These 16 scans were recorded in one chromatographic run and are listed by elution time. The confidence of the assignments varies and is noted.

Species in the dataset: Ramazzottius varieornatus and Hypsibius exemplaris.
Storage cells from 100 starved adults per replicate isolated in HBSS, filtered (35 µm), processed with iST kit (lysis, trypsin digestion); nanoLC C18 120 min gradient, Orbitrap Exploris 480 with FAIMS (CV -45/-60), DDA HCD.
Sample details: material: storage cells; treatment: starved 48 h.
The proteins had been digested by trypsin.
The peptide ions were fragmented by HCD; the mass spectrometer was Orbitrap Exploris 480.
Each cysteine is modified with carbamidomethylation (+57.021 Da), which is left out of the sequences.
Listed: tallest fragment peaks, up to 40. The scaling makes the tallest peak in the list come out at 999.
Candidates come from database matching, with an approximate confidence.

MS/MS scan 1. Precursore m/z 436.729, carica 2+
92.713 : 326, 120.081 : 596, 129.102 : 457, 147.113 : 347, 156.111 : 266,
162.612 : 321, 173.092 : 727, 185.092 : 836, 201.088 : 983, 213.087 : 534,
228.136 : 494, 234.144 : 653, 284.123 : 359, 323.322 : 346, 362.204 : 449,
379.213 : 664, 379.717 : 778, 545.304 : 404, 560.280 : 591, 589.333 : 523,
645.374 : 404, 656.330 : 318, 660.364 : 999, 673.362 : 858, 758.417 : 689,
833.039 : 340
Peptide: DPANIQSK [0.99]
Calculated monoisotopic mass: 871.4399 Da
Annotated peaks:
92.713 : 326 "none", 120.081 : 596 "none", 129.102 : 457 "y1-H2O", 147.113 : 347 "y1", 156.111 : 266 "none",
162.612 : 321 "none", 173.092 : 727 "none", 185.092 : 836 "a2", 201.088 : 983 "none", 213.087 : 534 "b2",
228.136 : 494 "none", 234.144 : 653 "y2", 284.123 : 359 "b3", 323.322 : 346 "none", 362.204 : 449 "y3",
379.213 : 664 "y7 2+", 379.717 : 778 "none", 545.304 : 404 "none", 560.280 : 591 "none", 589.333 : 523 "y5",
645.374 : 404 "none", 656.330 : 318 "none", 660.364 : 999 "y6", 673.362 : 858 "none", 758.417 : 689 "none",
833.039 : 340 "none"

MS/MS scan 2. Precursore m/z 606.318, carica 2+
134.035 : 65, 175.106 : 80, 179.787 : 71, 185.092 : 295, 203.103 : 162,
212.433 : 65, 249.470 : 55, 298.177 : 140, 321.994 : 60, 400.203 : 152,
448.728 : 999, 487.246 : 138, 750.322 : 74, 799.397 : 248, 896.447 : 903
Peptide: TTIPPNTPQDK [0.90]
Calculated monoisotopic mass: 1210.6194 Da
Annotated peaks:
134.035 : 65 "none", 175.106 : 80 "a2", 179.787 : 71 "none", 185.092 : 295 "b2-H2O", 203.103 : 162 "b2",
212.433 : 65 "none", 249.470 : 55 "none", 298.177 : 140 "b3-H2O", 321.994 : 60 "none", 400.203 : 152 "y7 2+",
448.728 : 999 "y8 2+", 487.246 : 138 "y4", 750.322 : 74 "none", 799.397 : 248 "y7", 896.447 : 903 "y8"

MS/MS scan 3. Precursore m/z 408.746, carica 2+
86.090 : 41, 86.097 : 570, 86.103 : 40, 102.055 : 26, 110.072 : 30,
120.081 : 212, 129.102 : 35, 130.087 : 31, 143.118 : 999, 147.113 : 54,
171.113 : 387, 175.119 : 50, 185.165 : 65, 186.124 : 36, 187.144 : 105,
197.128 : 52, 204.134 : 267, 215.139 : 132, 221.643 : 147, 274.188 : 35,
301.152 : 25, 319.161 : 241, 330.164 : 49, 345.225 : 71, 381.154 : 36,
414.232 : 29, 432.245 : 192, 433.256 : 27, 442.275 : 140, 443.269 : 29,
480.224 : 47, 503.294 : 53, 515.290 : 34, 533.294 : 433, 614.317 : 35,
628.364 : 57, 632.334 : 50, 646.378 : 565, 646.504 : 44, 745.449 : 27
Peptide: AVITLDGK [0.99]
Calculated monoisotopic mass: 815.4753 Da
Annotated peaks:
86.090 : 41 "none", 86.097 : 570 "L/I immonium", 86.103 : 40 "none", 102.055 : 26 "none", 110.072 : 30 "none",
120.081 : 212 "none", 129.102 : 35 "y1-H2O", 130.087 : 31 "y1-NH3", 143.118 : 999 "a2", 147.113 : 54 "y1",
171.113 : 387 "b2", 175.119 : 50 "none", 185.165 : 65 "none", 186.124 : 36 "y2-H2O", 187.144 : 105 "internal IT-CO",
197.128 : 52 "internal IT-H2O", 204.134 : 267 "y2", 215.139 : 132 "internal IT", 221.643 : 147 "none", 274.188 : 35 "none",
301.152 : 25 "y3-H2O", 319.161 : 241 "y3", 330.164 : 49 "internal TLD", 345.225 : 71 "none", 381.154 : 36 "none",
414.232 : 29 "y4-H2O", 432.245 : 192 "y4", 433.256 : 27 "none", 442.275 : 140 "none", 443.269 : 29 "none",
480.224 : 47 "none", 503.294 : 53 "none", 515.290 : 34 "none", 533.294 : 433 "y5", 614.317 : 35 "none",
628.364 : 57 "y6-H2O", 632.334 : 50 "none", 646.378 : 565 "y6", 646.504 : 44 "none", 745.449 : 27 "y7"

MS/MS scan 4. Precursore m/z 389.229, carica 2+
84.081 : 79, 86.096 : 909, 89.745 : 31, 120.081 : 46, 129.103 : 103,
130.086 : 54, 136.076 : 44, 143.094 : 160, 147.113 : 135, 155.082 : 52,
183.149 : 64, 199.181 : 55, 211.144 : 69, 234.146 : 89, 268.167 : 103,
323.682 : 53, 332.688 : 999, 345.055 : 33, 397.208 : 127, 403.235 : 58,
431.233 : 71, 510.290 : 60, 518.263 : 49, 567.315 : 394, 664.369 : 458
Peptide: LPGLYSK [0.99]
Calculated monoisotopic mass: 776.4432 Da
Annotated peaks:
84.081 : 79 "K-NH3 immonium", 86.096 : 909 "L/I immonium", 89.745 : 31 "none", 120.081 : 46 "none", 129.103 : 103 "y1-H2O",
130.086 : 54 "y1-NH3", 136.076 : 44 "Y immonium", 143.094 : 160 "none", 147.113 : 135 "y1", 155.082 : 52 "internal PG",
183.149 : 64 "a2", 199.181 : 55 "none", 211.144 : 69 "b2", 234.146 : 89 "y2", 268.167 : 103 "b3",
323.682 : 53 "y6-H2O 2+", 332.688 : 999 "y6 2+", 345.055 : 33 "none", 397.208 : 127 "y3", 403.235 : 58 "none",
431.233 : 71 "internal PGLY", 510.290 : 60 "y4", 518.263 : 49 "internal PGLYS", 567.315 : 394 "y5", 664.369 : 458 "y6"

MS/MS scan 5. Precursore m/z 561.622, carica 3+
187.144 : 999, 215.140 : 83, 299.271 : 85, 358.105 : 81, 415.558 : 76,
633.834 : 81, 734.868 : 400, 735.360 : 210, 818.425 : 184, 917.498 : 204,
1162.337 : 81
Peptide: TISDSYVVKGDELEK [0.90]
Calculated monoisotopic mass: 1681.8410 Da
Annotated peaks:
187.144 : 999 "a2", 215.140 : 83 "b2", 299.271 : 85 "none", 358.105 : 81 "none", 415.558 : 76 "none",
633.834 : 81 "y11 2+", 734.868 : 400 "y13 2+", 735.360 : 210 "none", 818.425 : 184 "y7", 917.498 : 204 "y8",
1162.337 : 81 "none"

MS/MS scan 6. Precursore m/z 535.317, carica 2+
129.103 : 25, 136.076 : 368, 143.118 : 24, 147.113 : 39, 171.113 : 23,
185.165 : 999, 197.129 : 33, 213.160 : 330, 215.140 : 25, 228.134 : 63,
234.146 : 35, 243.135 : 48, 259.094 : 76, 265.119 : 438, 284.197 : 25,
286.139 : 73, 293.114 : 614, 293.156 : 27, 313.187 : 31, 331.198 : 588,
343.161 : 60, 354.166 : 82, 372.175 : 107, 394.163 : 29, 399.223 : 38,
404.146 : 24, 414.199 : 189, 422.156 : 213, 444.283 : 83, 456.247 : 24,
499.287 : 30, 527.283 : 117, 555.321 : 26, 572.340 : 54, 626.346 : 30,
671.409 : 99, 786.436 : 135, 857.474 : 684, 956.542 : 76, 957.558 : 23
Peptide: LVADVQIPSK [0.99]
Calculated monoisotopic mass: 1068.6179 Da
Annotated peaks:
129.103 : 25 "y1-H2O", 136.076 : 368 "none", 143.118 : 24 "internal VA-CO", 147.113 : 39 "y1", 171.113 : 23 "internal VA",
185.165 : 999 "a2", 197.129 : 33 "none", 213.160 : 330 "b2", 215.140 : 25 "none", 228.134 : 63 "internal VQ",
234.146 : 35 "y2", 243.135 : 48 "none", 259.094 : 76 "none", 265.119 : 438 "none", 284.197 : 25 "b3",
286.139 : 73 "internal VAD", 293.114 : 614 "none", 293.156 : 27 "none", 313.187 : 31 "y3-H2O", 331.198 : 588 "y3",
343.161 : 60 "internal DVQ", 354.166 : 82 "none", 372.175 : 107 "none", 394.163 : 29 "none", 399.223 : 38 "b4",
404.146 : 24 "none", 414.199 : 189 "internal ADVQ", 422.156 : 213 "none", 444.283 : 83 "y4", 456.247 : 24 "internal DVQI",
499.287 : 30 "none", 527.283 : 117 "none", 555.321 : 26 "none", 572.340 : 54 "y5", 626.346 : 30 "b6",
671.409 : 99 "y6", 786.436 : 135 "y7", 857.474 : 684 "y8", 956.542 : 76 "y9", 957.558 : 23 "none"

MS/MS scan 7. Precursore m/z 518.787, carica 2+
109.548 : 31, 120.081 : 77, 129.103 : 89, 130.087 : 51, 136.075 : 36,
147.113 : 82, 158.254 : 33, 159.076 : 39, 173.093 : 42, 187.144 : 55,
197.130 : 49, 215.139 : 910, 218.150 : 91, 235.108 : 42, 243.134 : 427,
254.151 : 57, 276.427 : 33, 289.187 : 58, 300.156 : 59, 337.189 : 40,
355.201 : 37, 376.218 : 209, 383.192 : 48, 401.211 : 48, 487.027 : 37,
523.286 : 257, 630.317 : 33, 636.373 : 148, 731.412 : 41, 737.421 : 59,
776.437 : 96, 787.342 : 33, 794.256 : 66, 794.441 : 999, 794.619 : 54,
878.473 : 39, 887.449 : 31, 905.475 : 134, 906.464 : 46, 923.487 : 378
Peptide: LEGTIFSAAK [0.99]
Calculated monoisotopic mass: 1035.5601 Da
Annotated peaks:
109.548 : 31 "none", 120.081 : 77 "F immonium", 129.103 : 89 "y1-H2O", 130.087 : 51 "y1-NH3", 136.075 : 36 "none",
147.113 : 82 "y1", 158.254 : 33 "none", 159.076 : 39 "internal GT", 173.093 : 42 "none", 187.144 : 55 "none",
197.130 : 49 "none", 215.139 : 910 "a2", 218.150 : 91 "y2", 235.108 : 42 "internal FS", 243.134 : 427 "b2",
254.151 : 57 "none", 276.427 : 33 "none", 289.187 : 58 "y3", 300.156 : 59 "b3", 337.189 : 40 "none",
355.201 : 37 "none", 376.218 : 209 "y4", 383.192 : 48 "b4-H2O", 401.211 : 48 "none", 487.027 : 37 "none",
523.286 : 257 "y5", 630.317 : 33 "none", 636.373 : 148 "y6", 731.412 : 41 "none", 737.421 : 59 "y7",
776.437 : 96 "y8-H2O", 787.342 : 33 "none", 794.256 : 66 "none", 794.441 : 999 "y8", 794.619 : 54 "none",
878.473 : 39 "none", 887.449 : 31 "none", 905.475 : 134 "y9-H2O", 906.464 : 46 "y9-NH3", 923.487 : 378 "y9"

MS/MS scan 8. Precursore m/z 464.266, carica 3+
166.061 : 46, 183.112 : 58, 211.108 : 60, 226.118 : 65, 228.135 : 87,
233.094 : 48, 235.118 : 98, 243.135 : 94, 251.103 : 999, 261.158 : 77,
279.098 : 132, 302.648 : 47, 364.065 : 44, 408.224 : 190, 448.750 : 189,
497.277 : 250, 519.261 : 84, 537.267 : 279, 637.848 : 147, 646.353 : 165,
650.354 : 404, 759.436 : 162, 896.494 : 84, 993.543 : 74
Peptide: VQVAPHIDVSGIR [0.90]
Calculated monoisotopic mass: 1389.7728 Da
Annotated peaks:
166.061 : 46 "none", 183.112 : 58 "none", 211.108 : 60 "b2-NH3", 226.118 : 65 "none", 228.135 : 87 "b2",
233.094 : 48 "none", 235.118 : 98 "none", 243.135 : 94 "none", 251.103 : 999 "none", 261.158 : 77 "none",
279.098 : 132 "none", 302.648 : 47 "none", 364.065 : 44 "none", 408.224 : 190 "none", 448.750 : 189 "y8 2+",
497.277 : 250 "y9 2+", 519.261 : 84 "none", 537.267 : 279 "none", 637.848 : 147 "y12-NH3 2+", 646.353 : 165 "y6",
650.354 : 404 "none", 759.436 : 162 "y7", 896.494 : 84 "y8", 993.543 : 74 "y9"

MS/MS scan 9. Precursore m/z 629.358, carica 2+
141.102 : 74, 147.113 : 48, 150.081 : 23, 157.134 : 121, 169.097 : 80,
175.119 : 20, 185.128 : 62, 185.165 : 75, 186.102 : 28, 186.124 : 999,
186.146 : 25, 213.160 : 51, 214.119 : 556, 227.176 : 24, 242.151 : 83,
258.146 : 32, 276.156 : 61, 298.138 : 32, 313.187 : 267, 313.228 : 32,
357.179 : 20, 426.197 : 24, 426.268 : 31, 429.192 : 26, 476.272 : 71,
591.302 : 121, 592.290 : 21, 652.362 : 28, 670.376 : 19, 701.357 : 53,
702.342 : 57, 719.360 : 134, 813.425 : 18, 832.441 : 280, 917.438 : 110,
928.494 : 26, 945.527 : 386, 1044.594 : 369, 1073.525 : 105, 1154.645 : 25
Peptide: NVVLLQDTVEK [0.99]
Calculated monoisotopic mass: 1256.6976 Da
Annotated peaks:
141.102 : 74 "none", 147.113 : 48 "y1", 150.081 : 23 "none", 157.134 : 121 "none", 169.097 : 80 "none",
175.119 : 20 "none", 185.128 : 62 "none", 185.165 : 75 "internal VL-CO", 186.102 : 28 "none", 186.124 : 999 "a2",
186.146 : 25 "none", 213.160 : 51 "internal VL", 214.119 : 556 "b2", 227.176 : 24 "internal LL", 242.151 : 83 "internal LQ",
258.146 : 32 "y2-H2O", 276.156 : 61 "y2", 298.138 : 32 "none", 313.187 : 267 "b3", 313.228 : 32 "none",
357.179 : 20 "internal LQD", 426.197 : 24 "none", 426.268 : 31 "b4", 429.192 : 26 "none", 476.272 : 71 "y4",
591.302 : 121 "y5", 592.290 : 21 "none", 652.362 : 28 "none", 670.376 : 19 "none", 701.357 : 53 "none",
702.342 : 57 "none", 719.360 : 134 "y6", 813.425 : 18 "none", 832.441 : 280 "y7", 917.438 : 110 "none",
928.494 : 26 "y8-NH3", 945.527 : 386 "y8", 1044.594 : 369 "y9", 1073.525 : 105 "none", 1154.645 : 25 "none"

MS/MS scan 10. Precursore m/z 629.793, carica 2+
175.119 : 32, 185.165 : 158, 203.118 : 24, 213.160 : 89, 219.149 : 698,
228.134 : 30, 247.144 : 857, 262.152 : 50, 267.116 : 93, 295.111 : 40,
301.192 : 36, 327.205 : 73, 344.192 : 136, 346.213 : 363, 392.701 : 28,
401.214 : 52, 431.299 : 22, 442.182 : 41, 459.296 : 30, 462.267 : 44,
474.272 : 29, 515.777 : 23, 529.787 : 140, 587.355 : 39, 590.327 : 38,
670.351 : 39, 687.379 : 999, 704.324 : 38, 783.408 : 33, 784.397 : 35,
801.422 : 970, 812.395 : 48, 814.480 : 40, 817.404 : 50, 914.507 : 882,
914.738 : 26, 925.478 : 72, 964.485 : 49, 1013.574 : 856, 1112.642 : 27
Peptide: M(+15.99)FFLDQQEGK [0.55] or M(+15.99)FFIDQQEGK [0.30]
Leucine and isoleucine cannot be told apart here.
Annotated peaks (best match):
175.119 : 32 "none", 185.165 : 158 "none", 203.118 : 24 "none", 213.160 : 89 "none", 219.149 : 698 "none",
228.134 : 30 "none", 247.144 : 857 "none", 262.152 : 50 "none", 267.116 : 93 "a2", 295.111 : 40 "b2",
301.192 : 36 "none", 327.205 : 73 "none", 344.192 : 136 "none", 346.213 : 363 "none", 392.701 : 28 "none",
401.214 : 52 "none", 431.299 : 22 "none", 442.182 : 41 "b3", 459.296 : 30 "none", 462.267 : 44 "none",
474.272 : 29 "none", 515.777 : 23 "none", 529.787 : 140 "none", 587.355 : 39 "none", 590.327 : 38 "none",
670.351 : 39 "none", 687.379 : 999 "none", 704.324 : 38 "y6", 783.408 : 33 "none", 784.397 : 35 "none",
801.422 : 970 "none", 812.395 : 48 "none", 814.480 : 40 "none", 817.404 : 50 "y7", 914.507 : 882 "none",
914.738 : 26 "none", 925.478 : 72 "none", 964.485 : 49 "y8", 1013.574 : 856 "none", 1112.642 : 27 "none"

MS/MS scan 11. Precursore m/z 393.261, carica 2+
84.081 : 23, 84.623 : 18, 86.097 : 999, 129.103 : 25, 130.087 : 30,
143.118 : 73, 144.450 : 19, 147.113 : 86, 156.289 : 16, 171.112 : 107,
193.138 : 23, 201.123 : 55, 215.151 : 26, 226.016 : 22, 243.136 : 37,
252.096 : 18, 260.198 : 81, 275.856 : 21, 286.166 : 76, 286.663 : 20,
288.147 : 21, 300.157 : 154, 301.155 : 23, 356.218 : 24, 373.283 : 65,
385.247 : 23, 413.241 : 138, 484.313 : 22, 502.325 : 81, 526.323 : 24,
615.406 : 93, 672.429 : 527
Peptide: IGIEIIK [0.98]
Calculated monoisotopic mass: 784.5058 Da
Annotated peaks:
84.081 : 23 "K-NH3 immonium", 84.623 : 18 "none", 86.097 : 999 "L/I immonium", 129.103 : 25 "y1-H2O", 130.087 : 30 "y1-NH3",
143.118 : 73 "a2", 144.450 : 19 "none", 147.113 : 86 "y1", 156.289 : 16 "none", 171.112 : 107 "b2",
193.138 : 23 "none", 201.123 : 55 "none", 215.151 : 26 "none", 226.016 : 22 "none", 243.136 : 37 "internal IE",
252.096 : 18 "none", 260.198 : 81 "y2", 275.856 : 21 "none", 286.166 : 76 "none", 286.663 : 20 "none",
288.147 : 21 "none", 300.157 : 154 "internal GIE", 301.155 : 23 "none", 356.218 : 24 "internal IEI", 373.283 : 65 "y3",
385.247 : 23 "a4", 413.241 : 138 "b4", 484.313 : 22 "y4-H2O", 502.325 : 81 "y4", 526.323 : 24 "b5",
615.406 : 93 "y5", 672.429 : 527 "y6"

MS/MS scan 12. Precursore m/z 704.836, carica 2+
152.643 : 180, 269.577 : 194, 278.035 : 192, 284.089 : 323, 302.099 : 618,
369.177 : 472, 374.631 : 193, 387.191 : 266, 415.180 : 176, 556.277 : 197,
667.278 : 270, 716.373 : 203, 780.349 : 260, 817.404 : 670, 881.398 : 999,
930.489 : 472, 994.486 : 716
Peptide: EGDILTLM(+15.99)ESER [0.90]
Calculated monoisotopic mass: 1407.6552 Da
Annotated peaks:
152.643 : 180 "none", 269.577 : 194 "none", 278.035 : 192 "none", 284.089 : 323 "b3-H2O", 302.099 : 618 "b3",
369.177 : 472 "none", 374.631 : 193 "none", 387.191 : 266 "none", 415.180 : 176 "b4", 556.277 : 197 "none",
667.278 : 270 "y5", 716.373 : 203 "none", 780.349 : 260 "y6", 817.404 : 670 "y7-CH4SO", 881.398 : 999 "y7",
930.489 : 472 "y8-CH4SO", 994.486 : 716 "y8"

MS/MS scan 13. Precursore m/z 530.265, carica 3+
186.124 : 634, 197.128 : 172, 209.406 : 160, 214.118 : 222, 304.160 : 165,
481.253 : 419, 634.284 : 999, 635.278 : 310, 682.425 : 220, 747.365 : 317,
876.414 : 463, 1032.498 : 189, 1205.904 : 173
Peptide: NVTELGVELSNEER [0.90]
Calculated monoisotopic mass: 1587.7740 Da
Annotated peaks:
186.124 : 634 "a2", 197.128 : 172 "none", 209.406 : 160 "none", 214.118 : 222 "b2", 304.160 : 165 "y2",
481.253 : 419 "none", 634.284 : 999 "y5", 635.278 : 310 "none", 682.425 : 220 "none", 747.365 : 317 "y6",
876.414 : 463 "y7", 1032.498 : 189 "y9", 1205.904 : 173 "none"

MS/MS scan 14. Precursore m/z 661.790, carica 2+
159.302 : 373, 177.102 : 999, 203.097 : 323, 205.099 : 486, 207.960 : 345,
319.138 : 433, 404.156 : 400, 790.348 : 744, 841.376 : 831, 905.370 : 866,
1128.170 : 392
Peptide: GFNVDFDM(+15.99)FSK [0.90]
Calculated monoisotopic mass: 1321.5649 Da
Annotated peaks:
159.302 : 373 "none", 177.102 : 999 "a2", 203.097 : 323 "none", 205.099 : 486 "b2", 207.960 : 345 "none",
319.138 : 433 "b3", 404.156 : 400 "none", 790.348 : 744 "y6", 841.376 : 831 "y7-CH4SO", 905.370 : 866 "y7",
1128.170 : 392 "none"

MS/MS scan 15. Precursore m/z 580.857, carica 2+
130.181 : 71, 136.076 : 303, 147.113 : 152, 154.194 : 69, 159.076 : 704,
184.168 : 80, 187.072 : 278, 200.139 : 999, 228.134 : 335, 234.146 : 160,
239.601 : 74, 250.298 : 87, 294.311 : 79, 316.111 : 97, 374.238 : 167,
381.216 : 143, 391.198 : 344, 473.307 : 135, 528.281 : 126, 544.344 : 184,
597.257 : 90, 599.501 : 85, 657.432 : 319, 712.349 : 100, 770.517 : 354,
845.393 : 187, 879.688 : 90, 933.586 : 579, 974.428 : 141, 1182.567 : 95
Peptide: NLYIIAVGGIK [0.99]
Calculated monoisotopic mass: 1159.6965 Da
Annotated peaks:
130.181 : 71 "none", 136.076 : 303 "Y immonium", 147.113 : 152 "y1", 154.194 : 69 "none", 159.076 : 704 "none",
184.168 : 80 "none", 187.072 : 278 "none", 200.139 : 999 "a2", 228.134 : 335 "b2", 234.146 : 160 "none",
239.601 : 74 "none", 250.298 : 87 "none", 294.311 : 79 "none", 316.111 : 97 "none", 374.238 : 167 "y4",
381.216 : 143 "none", 391.198 : 344 "b3", 473.307 : 135 "y5", 528.281 : 126 "none", 544.344 : 184 "y6",
597.257 : 90 "none", 599.501 : 85 "none", 657.432 : 319 "y7", 712.349 : 100 "none", 770.517 : 354 "y8",
845.393 : 187 "none", 879.688 : 90 "none", 933.586 : 579 "y9", 974.428 : 141 "none", 1182.567 : 95 "none"

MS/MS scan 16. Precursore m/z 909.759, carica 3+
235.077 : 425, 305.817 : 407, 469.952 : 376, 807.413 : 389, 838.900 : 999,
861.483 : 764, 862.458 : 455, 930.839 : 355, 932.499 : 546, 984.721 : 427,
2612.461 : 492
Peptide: SM(+15.99)IQLDAFEPM(+15.99)QEQDAPFEEVLK [0.60]
Annotated peaks:
235.077 : 425 "b2", 305.817 : 407 "none", 469.952 : 376 "none", 807.413 : 389 "none", 838.900 : 999 "y14 2+",
861.483 : 764 "y7", 862.458 : 455 "none", 930.839 : 355 "none", 932.499 : 546 "y8", 984.721 : 427 "none",
2612.461 : 492 "none"